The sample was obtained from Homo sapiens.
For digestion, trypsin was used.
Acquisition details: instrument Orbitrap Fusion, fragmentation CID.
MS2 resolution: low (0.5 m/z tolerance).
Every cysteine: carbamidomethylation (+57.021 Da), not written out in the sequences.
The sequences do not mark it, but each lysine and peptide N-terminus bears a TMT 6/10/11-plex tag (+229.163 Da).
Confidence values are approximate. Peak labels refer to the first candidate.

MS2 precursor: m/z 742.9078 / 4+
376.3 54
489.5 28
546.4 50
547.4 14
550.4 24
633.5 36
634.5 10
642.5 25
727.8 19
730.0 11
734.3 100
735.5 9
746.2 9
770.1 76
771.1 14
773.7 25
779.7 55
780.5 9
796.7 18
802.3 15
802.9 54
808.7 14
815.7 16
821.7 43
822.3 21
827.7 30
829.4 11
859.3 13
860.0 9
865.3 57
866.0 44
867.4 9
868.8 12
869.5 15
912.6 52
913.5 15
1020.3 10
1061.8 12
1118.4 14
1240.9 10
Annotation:
- 376.3: y1
- 489.5: y2
- 546.4: y3
- 547.4: y3 iso1
- 550.4: b9^2+
- 633.5: y4
- 634.5: y4 iso1
- 642.5: b11^2+
- 734.3: y5
- 735.5: y5 iso1
- 770.1: b14^2+
- 868.8: b16^2+
- 912.6: b17^2+
- 1061.8: b20^2+
- 1118.4: b21^2+
- 1240.9: b24^2+
Candidate sequences:
1. NTGVSPASRPSPGTPTSPSNLTSGLK (0.90)
Mods: only the fixed ones
Chemical formula: C121[13C]8H216N34[15N]2O43
Calculated monoisotopic mass: 2967.6031 Da
Mass error: -0.3 ppm
Matched intensity: 50%
Bonds covered: 11 of 25
Protein: Regulation of nuclear pre-mRNA domain-containing protein 2 (RPRD2, Q5VT52)
Measured neutral mass: 2967.602 Da